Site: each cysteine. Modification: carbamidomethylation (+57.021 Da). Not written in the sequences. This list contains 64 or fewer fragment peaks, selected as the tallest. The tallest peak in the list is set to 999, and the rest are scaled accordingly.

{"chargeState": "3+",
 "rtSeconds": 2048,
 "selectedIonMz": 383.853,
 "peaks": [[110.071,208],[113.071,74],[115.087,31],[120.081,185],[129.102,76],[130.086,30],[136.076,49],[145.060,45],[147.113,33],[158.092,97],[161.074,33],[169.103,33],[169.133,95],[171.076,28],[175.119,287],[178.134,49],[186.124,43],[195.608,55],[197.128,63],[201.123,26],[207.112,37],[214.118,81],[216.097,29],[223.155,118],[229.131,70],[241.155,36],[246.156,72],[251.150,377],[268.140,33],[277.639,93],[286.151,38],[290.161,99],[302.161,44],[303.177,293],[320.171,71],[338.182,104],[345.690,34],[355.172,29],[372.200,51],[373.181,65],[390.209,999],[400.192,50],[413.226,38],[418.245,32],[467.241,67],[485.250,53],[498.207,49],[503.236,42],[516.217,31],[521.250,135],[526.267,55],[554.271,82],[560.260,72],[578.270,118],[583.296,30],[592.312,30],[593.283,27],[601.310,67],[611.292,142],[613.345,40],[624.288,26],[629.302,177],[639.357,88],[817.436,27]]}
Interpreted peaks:
| m/z | ion |
|---|---|
| 390.209 | y4 |
| 251.150 | b2 |
| 303.177 | y3 |
| 175.119 | y1 |
| 110.071 | Imm-H |
| 120.081 | Imm-F |
| 629.302 | b6 |
| 611.292 | b6-H2O |
| 521.250 | y5 |
| 578.270 | y6 |
| 223.155 | a2 |
| 338.182 | b3 |
| 158.092 | y1-NH3 |
| 277.639 | b5-H2O++ |
| 554.271 | b5-H2O |
| 246.156 | y2 |
| 560.260 | y6-H2O |
| 320.171 | b3-H2O |
| 229.131 | y2-NH3 |
| 467.241 | b4-H2O |
| 601.310 | a6 |
| 373.181 | y4-NH3 |
| 195.608 | y4++ |
| 485.250 | b4 |
| 372.200 | y4-H2O |
| 145.060 | int(SG) |
| 503.236 | y5-H2O |
| 286.151 | y3-NH3 |
| 216.097 | int(SGA) |
| 201.123 | int(LS) |
Sequences that fit:
  HLSFSGMSGAR, almost certain, 99%
PTMs: none; Chemical formula: C48H76N16O15S; Share of listed intensity explained: 73%; Source protein: Histone-lysine N-methyltransferase 2B (KMT2B, Q9UMN6); Protein positions: 2453-2463; Neutral mass: 1148.537 Da; Order taken from the database: H1-L2

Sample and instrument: The sample was prepared from Homo sapiens. enzyme=trypsin. The peptide ions were fragmented by HCD.